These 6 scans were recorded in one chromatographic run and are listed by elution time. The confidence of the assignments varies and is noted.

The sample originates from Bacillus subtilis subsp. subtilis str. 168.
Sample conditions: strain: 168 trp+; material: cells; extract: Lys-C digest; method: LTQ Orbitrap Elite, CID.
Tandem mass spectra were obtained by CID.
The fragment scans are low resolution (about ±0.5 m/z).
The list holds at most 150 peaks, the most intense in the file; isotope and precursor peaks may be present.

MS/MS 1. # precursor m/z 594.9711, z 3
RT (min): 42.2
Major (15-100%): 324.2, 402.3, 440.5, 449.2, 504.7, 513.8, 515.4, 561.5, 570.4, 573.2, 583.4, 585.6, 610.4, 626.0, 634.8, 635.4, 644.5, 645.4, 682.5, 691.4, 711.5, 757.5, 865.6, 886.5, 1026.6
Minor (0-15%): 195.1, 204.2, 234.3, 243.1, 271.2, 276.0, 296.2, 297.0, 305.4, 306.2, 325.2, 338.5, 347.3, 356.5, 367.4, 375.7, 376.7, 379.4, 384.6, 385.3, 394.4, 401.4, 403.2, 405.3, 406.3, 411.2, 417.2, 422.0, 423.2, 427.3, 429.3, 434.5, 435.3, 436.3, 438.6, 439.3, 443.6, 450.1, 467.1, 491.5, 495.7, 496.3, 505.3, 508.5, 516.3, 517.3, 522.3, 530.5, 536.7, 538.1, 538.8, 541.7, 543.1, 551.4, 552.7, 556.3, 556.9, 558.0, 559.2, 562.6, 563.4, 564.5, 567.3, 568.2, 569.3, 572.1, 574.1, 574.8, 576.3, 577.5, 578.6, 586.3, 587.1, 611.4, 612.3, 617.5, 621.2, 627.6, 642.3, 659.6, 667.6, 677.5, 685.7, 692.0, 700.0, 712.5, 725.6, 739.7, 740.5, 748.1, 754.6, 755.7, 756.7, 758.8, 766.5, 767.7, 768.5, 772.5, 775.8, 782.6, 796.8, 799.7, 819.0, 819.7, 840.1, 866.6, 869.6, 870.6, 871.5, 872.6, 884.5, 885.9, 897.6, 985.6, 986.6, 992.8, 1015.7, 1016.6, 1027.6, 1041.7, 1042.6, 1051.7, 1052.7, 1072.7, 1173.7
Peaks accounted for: 234.3 [y2+], 402.3 [y4+], 515.4 [y5+], 644.5 [y6+], 757.5 [y7+], 379.4 [y7++], 886.5 [y8+], 1015.7 [y9+], 1173.7 [y11+], 700.0 [y13++], 271.2 [b2+], 385.3 [b3+], 610.4 [b5+], 711.5 [b6+], 356.5 [b6++], 768.5 [b7+], 897.6 [b8+], 449.2 [b8++], 1026.6 [b9+], 513.8 [b9++], 570.4 [b10++], 634.8 [b11++], 691.4 [b12++], 748.1 [y14-H2O++], 440.5 [b8-H2O++], 561.5 [b10-H2O++], 626.0 [b11-H2O++], 682.5 [b12-H2O++], 766.5 [b14-H2O++], 403.2 [y4+ M+1], 516.3 [y5+ M+1], 611.4 [b5+ M+1], 645.4 [y6+ M+1], 712.5 [b6+ M+1], 1027.6 [b9+ M+1]
First choice: [Carbamidomethyl]-GRNPQTGEEIEIPASK
How sure: 0.65
Other contenders: other - 0.35

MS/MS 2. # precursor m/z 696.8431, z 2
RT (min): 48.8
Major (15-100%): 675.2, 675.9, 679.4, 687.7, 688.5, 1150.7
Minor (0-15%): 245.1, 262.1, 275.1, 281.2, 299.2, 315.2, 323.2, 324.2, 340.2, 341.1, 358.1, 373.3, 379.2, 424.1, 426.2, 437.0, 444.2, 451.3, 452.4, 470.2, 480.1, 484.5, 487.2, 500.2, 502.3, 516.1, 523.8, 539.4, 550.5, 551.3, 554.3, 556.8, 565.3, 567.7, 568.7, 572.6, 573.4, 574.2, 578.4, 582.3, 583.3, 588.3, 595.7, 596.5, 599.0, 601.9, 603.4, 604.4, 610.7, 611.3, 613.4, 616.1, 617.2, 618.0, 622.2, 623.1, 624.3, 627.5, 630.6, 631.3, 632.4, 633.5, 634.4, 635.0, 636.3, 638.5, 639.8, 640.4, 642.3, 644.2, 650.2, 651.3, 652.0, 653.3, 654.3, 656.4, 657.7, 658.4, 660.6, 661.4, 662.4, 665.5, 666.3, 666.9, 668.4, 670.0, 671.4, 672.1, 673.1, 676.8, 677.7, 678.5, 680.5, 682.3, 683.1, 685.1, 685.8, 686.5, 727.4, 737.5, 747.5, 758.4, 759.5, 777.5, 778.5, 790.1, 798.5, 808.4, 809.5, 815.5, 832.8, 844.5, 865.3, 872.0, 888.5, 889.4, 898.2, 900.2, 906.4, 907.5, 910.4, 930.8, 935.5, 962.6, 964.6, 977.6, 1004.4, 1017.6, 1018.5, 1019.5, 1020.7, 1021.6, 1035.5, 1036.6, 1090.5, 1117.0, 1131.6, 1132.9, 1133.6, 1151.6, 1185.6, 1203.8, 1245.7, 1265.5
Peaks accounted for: 373.3 [y3+], 502.3 [y4+], 603.4 [y5+], 777.5 [y7+], 906.4 [y8+], 1035.5 [y9+], 1150.7 [y10+], 639.8 [y11++], 358.1 [b3+], 616.1 [b5+], 888.5 [y8-H2O+], 341.1 [b3-NH3+], 675.2 [a6+], 687.7 [parent-H2O++], 604.4 [y5+ M+1], 617.2 [b5+ M+1], 778.5 [y7+ M+1], 889.4 [y8-H2O+ M+1], 907.5 [y8+ M+1], 1036.6 [y9+ M+1], 1151.6 [y10+ M+1]
First choice: [Carbamyl]-AKDEESSTELLK
How sure: 0.85
Other contenders: other - 0.15
Modified residues: carbamylation on the N-terminus | Protein: Proline-responsive transcriptional activator PutR (putR, P94393) | Residues: 340-351

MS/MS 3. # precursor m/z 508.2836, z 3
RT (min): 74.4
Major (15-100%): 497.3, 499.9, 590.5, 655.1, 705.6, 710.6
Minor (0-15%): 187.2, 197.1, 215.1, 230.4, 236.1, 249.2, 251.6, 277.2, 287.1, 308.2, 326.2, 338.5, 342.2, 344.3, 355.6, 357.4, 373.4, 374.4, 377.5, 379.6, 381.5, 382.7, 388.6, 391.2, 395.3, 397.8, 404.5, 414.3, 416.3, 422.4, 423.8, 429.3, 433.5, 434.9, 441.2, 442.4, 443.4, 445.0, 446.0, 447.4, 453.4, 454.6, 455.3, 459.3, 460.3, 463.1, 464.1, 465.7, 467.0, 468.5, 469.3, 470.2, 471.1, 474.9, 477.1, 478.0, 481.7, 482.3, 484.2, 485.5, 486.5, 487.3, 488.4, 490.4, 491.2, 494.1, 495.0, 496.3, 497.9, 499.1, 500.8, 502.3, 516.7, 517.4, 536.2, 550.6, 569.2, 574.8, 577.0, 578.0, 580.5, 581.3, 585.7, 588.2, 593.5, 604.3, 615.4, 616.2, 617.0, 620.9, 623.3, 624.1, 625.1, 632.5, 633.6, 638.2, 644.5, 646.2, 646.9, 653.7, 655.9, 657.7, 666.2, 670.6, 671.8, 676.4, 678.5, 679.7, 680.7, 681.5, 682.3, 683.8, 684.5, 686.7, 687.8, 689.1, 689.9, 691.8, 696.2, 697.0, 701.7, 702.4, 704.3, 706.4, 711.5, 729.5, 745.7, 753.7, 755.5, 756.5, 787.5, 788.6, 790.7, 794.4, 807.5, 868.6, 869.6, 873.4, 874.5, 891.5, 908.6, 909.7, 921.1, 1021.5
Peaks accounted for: 502.3 [y4+], 251.6 [y4++], 729.5 [y6+], 443.4 [y7++], 590.5 [y9++], 655.1 [y10++], 705.6 [y11++], 215.1 [b2+], 908.6 [b7+], 454.6 [b7++], 689.1 [b11++], 484.2 [y4-H2O+], 326.2 [b3-H2O+], 187.2 [a2+], 909.7 [b7+ M+1]
First choice: ITEFFRNLPSK[Carbamyl]K
How sure: 0.80
Other contenders: other - 0.20

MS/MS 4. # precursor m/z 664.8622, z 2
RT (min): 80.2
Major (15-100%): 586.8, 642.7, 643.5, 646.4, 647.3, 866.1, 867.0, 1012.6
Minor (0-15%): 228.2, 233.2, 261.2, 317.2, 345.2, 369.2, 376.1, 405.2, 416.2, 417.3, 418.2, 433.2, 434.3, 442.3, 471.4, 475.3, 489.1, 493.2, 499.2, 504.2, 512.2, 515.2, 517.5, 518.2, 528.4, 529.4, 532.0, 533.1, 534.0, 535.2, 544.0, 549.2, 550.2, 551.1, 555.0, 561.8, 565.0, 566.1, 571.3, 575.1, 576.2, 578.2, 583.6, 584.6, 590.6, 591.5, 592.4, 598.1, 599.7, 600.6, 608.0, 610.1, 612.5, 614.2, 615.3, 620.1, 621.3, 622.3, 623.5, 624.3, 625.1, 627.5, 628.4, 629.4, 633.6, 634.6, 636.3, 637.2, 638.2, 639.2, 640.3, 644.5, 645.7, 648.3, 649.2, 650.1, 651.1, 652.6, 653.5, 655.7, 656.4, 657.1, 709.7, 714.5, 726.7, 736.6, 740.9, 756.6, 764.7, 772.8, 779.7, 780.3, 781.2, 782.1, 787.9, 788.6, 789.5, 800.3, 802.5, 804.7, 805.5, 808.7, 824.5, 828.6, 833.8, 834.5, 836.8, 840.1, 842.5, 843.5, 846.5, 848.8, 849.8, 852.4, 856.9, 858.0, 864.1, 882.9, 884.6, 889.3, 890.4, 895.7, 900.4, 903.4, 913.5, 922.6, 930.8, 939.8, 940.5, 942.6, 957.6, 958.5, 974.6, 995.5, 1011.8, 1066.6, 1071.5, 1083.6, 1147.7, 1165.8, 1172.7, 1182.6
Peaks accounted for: 317.2 [y3+], 529.4 [y5+], 714.5 [y7+], 828.6 [y8+], 942.6 [y9+], 1172.7 [y11+], 586.8 [y11++], 615.3 [b5+], 913.5 [b8+], 1012.6 [b9+], 1083.6 [b10+], 1182.6 [b11+], 228.2 [y2-H2O+], 369.2 [b3-H2O+], 995.5 [b9-NH3+], 1066.6 [b10-NH3+], 655.7 [parent-H2O++]
First choice: [Carbamyl]-ITENNGQLVAVK
How sure: 0.90
Other contenders: none
Modified residues: carbamylation on the N-terminus | Protein: DNA gyrase subunit A (gyrA, P05653) | Residues: 743-754

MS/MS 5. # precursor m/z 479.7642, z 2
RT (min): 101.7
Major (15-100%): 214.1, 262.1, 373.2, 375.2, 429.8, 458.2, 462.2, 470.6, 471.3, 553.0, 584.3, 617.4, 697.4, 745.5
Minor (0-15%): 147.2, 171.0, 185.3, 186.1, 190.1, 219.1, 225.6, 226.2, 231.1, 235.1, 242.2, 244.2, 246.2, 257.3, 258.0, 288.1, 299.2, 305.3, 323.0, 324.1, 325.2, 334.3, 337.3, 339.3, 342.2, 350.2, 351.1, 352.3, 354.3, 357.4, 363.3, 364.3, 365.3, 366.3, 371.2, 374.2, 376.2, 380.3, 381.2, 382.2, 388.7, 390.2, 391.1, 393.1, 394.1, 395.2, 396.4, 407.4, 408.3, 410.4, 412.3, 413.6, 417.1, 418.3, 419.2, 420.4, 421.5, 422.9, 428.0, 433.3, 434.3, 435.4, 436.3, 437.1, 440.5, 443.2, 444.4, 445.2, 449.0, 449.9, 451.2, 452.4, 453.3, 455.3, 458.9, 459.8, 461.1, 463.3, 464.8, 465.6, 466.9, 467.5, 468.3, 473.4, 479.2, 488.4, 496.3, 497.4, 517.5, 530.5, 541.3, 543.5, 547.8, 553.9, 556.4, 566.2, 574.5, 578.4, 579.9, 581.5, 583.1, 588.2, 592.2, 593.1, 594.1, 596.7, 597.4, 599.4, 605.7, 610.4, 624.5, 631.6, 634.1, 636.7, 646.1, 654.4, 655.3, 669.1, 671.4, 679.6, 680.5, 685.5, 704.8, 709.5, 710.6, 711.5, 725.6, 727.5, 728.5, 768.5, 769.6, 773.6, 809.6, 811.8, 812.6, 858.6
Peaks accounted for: 262.1 [y2+], 375.2 [y3+], 488.4 [y4+], 617.4 [y5+], 745.5 [y6+], 373.2 [y6++], 429.8 [y7++], 214.1 [b2+], 342.2 [b3+], 584.3 [b5+], 697.4 [b6+], 244.2 [y2-H2O+], 727.5 [y6-H2O+], 364.3 [y6-H2O++], 325.2 [b3-NH3+], 186.1 [a2+], 470.6 [parent-H2O++], 376.2 [y3+ M+1]
First choice: [Carbamyl]-GIQELIDK
How sure: 0.90
Other contenders: none
Modified residues: carbamylation on the N-terminus | Protein: Ribonuclease PH (rph, P28619) | Residues: 225-232

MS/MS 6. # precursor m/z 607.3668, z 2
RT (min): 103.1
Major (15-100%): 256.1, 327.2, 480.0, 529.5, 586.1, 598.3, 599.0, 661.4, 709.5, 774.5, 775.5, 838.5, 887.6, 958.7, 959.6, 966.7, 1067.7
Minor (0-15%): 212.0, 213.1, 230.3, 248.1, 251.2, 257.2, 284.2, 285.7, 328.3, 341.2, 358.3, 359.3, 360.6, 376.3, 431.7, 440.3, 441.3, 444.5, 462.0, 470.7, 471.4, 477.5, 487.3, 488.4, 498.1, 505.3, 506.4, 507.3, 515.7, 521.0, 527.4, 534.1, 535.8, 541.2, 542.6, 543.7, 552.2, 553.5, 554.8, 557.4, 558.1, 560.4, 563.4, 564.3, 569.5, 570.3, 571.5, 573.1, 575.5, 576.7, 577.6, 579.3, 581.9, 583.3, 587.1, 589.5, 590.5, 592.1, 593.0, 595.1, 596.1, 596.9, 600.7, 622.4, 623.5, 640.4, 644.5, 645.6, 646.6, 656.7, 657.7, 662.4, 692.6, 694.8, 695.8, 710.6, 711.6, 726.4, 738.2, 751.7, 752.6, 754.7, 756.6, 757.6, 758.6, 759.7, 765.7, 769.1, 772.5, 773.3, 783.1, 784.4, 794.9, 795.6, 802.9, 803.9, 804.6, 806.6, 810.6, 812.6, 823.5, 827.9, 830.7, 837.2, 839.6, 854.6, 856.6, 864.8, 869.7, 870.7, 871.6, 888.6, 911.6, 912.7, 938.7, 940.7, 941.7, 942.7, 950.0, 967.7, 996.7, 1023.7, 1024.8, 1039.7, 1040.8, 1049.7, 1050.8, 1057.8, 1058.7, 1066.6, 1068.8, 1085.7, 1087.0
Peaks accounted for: 248.1 [y2+], 505.3 [y4+], 661.4 [y5+], 774.5 [y6+], 887.6 [y7+], 444.5 [y7++], 958.7 [y8+], 480.0 [y8++], 529.5 [y9++], 256.1 [b2+], 327.2 [b3+], 440.3 [b4+], 553.5 [b5+], 709.5 [b6+], 838.5 [b7+], 966.7 [b8+], 1067.7 [b9+], 359.3 [y3-NH3+], 756.6 [y6-H2O+], 757.6 [y6-NH3+], 1049.7 [b9-H2O+], 598.3 [parent-H2O++], 441.3 [b4+ M+1], 662.4 [y5+ M+1], 710.6 [b6+ M+1], 758.6 [y6-NH3+ M+1], 775.5 [y6+ M+1], 839.6 [b7+ M+1], 888.6 [y7+ M+1], 959.6 [y8+ M+1], 967.7 [b8+ M+1], 1068.8 [b9+ M+1]
First choice: [Carbamyl]-IVAILREQTK
How sure: 0.90
Other contenders: none
Modified residues: carbamylation on the N-terminus | Protein: SPbeta prophage-derived uncharacterized protein YokE (yokE, O32002) | Residues: 151-160